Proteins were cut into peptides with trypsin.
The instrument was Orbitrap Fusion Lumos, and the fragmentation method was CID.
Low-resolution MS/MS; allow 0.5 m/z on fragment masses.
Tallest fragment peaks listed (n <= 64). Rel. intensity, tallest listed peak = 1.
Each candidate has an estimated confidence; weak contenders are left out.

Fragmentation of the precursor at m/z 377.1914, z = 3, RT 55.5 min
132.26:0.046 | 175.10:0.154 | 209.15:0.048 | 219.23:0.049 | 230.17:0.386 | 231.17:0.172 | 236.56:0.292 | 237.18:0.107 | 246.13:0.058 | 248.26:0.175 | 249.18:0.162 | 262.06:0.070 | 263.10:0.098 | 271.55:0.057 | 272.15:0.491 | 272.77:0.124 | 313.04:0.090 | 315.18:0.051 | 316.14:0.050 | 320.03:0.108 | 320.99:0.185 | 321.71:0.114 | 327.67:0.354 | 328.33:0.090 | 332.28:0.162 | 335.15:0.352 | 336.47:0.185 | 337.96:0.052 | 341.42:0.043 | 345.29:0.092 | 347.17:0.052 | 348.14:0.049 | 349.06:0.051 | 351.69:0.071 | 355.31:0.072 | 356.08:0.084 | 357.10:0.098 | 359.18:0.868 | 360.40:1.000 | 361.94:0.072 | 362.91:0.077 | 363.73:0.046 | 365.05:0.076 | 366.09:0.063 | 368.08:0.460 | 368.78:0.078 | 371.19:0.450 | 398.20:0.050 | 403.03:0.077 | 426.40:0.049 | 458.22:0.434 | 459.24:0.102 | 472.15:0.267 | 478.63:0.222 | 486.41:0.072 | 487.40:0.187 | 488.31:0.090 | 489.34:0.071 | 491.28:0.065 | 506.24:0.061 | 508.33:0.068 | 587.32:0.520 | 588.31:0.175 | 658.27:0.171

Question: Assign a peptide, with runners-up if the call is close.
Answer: [TMT6plex]-LDEAHC[Carbamidomethyl]R
How sure: 90%

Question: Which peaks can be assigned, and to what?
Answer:
- 175.10: y1
- 335.15: y2
- 472.15: y3
- 236.56: y3 2+
- 272.15: y4 2+
- 336.47: y5 2+
- 458.22: b2
- 587.32: b3
- 658.27: b4
- 398.20: b5 2+
- 315.18: a1
- 371.19: precursor-H2O 3+
- 459.24: b2 13C
- 588.31: b3 13C

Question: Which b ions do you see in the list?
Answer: b2, b3, b4 and b5.

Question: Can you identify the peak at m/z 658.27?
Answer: Peak m/z 658.27 -> b4: the first 4 residues (LDEA), charge 1+.

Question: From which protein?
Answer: Myosin IG (Myo1g, A0A0G2K6E3), residues 613 to 619.

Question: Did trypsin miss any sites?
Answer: It has none.